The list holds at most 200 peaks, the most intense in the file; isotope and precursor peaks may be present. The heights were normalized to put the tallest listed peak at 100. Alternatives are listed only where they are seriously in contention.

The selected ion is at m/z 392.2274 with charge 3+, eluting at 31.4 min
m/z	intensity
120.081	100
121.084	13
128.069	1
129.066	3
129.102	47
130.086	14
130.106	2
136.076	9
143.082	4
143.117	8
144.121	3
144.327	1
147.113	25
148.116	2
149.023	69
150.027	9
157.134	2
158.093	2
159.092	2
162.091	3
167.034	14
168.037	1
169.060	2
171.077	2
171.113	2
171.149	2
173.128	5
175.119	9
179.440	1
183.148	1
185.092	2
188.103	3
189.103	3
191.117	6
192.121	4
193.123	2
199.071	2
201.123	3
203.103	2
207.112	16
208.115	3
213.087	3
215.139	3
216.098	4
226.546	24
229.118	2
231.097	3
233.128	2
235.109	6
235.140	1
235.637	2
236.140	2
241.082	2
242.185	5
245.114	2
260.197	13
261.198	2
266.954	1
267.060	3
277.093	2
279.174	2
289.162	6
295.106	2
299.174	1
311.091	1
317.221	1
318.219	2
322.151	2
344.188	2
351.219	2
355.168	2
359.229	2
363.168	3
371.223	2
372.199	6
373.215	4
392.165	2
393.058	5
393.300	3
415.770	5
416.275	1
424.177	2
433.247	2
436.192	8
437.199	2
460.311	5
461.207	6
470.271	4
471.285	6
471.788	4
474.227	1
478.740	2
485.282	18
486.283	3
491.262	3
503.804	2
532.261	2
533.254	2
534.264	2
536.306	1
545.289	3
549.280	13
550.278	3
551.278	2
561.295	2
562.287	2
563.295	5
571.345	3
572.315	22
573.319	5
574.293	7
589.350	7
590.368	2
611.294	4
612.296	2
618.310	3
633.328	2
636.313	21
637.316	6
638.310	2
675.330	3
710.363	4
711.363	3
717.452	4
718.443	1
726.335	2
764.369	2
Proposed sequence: NTELKESILK [strong]
Theoretical neutral mass: 1173.6605 Da
Precursor mass error: -0.1 ppm
Explained intensity: 21%
Backbone bonds with an ion: 7 of 9
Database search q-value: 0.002
Source protein: ABC-type dipeptide/oligopeptide/nickel transport system, permease component (Ferpe_1460, H9UDD6)
Position in protein: 6-15
Neutral mass: 1173.660 Da
Stretches of unproven order: N1-T2, S7-I8
Fragment assignments:
mz,ion
129.102,y1-H2O+
147.113,y1+
130.086,y1-NH3+
260.197,y2+
589.350,y5+
471.285,y8-H2O++
460.311,y4+
242.185,y2-H2O+
415.770,y7++
471.788,y8-H2O++ isotope
717.452,y6+
216.098,b2+
188.103,a2+
571.345,y5-H2O+
130.106,y1-H2O+ isotope
359.229,y6++
148.116,y1+ isotope
261.198,y2+ isotope
199.071,b2-NH3+
416.275,y7++ isotope

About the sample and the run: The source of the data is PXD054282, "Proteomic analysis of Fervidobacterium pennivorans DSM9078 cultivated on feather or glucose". The sample under study is from Fervidobacterium pennivorans DSM 9078. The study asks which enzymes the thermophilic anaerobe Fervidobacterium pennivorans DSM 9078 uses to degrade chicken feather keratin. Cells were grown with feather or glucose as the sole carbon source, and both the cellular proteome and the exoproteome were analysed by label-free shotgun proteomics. Conditions of this sample: strain: DSM 9078; genome: CP003260. The proteins were cleaved with trypsin. Instrument | Orbitrap Exploris 480.